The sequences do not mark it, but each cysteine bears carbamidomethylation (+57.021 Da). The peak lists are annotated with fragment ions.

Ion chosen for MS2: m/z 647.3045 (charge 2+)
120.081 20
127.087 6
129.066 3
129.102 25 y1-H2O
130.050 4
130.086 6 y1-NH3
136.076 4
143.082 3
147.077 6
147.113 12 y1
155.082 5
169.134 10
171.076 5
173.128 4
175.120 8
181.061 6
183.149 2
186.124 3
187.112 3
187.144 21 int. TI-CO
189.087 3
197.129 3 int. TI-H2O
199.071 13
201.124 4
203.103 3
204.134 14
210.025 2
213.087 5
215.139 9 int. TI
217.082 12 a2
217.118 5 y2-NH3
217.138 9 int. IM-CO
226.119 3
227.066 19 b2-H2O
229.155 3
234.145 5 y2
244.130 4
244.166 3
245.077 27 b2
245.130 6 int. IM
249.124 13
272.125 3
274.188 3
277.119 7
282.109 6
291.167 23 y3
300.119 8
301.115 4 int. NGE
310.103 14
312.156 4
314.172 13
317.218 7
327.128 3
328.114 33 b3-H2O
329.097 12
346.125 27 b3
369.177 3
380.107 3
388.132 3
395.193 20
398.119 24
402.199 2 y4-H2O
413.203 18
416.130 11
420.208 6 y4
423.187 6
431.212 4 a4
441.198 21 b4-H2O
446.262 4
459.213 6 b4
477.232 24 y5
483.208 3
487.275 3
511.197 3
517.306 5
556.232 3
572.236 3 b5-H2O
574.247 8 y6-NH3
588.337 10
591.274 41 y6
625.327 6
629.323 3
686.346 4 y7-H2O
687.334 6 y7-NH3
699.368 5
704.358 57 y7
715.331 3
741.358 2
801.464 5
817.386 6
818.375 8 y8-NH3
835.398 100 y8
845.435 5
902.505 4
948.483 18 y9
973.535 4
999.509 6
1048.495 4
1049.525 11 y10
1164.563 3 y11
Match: EDTIMLNGEGSK
Est. probability: 99%
PTMs: none
Formula: C52H88N14O22S
Error: +2.0 ppm
Backbone bonds with an ion: 11 of 11
Measured neutral mass: 1292.594 Da

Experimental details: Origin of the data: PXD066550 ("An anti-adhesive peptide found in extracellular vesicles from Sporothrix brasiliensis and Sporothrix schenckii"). Species of origin: Sporothrix sp. For digestion, trypsin was used. Spectra were acquired by HCD fragmentation; the instrument was Orbitrap Exploris 480.